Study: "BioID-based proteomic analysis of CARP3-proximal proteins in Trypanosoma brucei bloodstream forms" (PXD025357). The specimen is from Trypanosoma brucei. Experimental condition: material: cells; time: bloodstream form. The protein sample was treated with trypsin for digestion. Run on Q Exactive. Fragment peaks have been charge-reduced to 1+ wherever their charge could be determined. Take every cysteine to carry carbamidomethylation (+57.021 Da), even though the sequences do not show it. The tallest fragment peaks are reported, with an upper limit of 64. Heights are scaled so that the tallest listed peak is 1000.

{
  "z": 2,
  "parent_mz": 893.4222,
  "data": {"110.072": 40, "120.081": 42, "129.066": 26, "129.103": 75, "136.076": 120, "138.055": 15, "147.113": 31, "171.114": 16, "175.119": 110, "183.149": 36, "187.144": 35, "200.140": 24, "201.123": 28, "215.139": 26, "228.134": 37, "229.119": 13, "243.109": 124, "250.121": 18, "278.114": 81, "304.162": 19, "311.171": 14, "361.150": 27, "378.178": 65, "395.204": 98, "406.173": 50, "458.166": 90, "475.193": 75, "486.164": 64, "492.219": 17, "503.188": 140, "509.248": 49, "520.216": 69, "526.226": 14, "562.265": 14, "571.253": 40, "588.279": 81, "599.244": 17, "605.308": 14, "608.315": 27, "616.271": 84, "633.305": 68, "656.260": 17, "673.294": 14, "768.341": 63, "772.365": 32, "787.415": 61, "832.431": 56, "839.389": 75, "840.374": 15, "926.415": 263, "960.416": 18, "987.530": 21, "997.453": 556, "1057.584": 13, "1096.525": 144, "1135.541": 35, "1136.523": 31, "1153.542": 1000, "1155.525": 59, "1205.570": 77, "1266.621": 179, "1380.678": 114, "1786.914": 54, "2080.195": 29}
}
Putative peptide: AGNYNIGVASACVNGYR
Confidence: 99%
Other contenders: none close
Modified residues: only the fixed ones
Calculated mass: 1784.8264 Da
Precursor mass error: +1.9 ppm
Explained intensity: 75%
Backbone bonds with an ion: 14 of 16
From protein: Protein phosphatase 2C, putative (Tb06.28P18.780, Q585N1)
Location: 17-33
Fragment assignments: 175.12 [y1], 395.20 [y3], 509.25 [y4], 608.32 [y5], 768.34 [y6], 839.39 [y7], 926.42 [y8], 997.45 [y9], 1096.53 [y10], 1153.54 [y11], 1266.62 [y12], 1380.68 [y13], 772.37 [y14^2], 129.07 [b2], 243.11 [b3], 406.17 [b4], 520.22 [b5], 633.31 [b6], 378.18 [y3-17], 492.22 [y4-17], 1135.54 [y11-18], 1136.52 [y11-17], 503.19 [b5-17], 616.27 [b6-17], 673.29 [b7-17], 605.31 [a6], 171.11 [internal IG], 200.14 [internal NI-28], 228.13 [internal NI], 250.12 [internal NY-28], 278.11 [internal NY], 136.08 [imm(Y)]